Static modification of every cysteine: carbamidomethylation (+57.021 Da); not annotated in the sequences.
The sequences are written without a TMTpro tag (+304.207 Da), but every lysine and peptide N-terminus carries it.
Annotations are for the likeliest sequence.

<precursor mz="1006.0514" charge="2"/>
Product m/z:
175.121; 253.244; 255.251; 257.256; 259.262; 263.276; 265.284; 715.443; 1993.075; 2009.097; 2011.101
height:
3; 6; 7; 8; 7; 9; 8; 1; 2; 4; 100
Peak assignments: 175.121 y1; 715.443 y6; 2011.101 p
Top candidate: VSEDVVFTDINSILR
ID confidence: weak
Runners-up: none close

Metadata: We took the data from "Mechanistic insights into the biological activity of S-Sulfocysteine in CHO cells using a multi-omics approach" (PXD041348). Sample: Cricetulus griseus. The sample: run type: fraction series; strain: CHO-K1 GS; material: cells; extract: tryptic peptides, high pH reversed-phase fraction; fraction: fraction 3. Protease: trypsin. Which instrument? timsTOF Pro.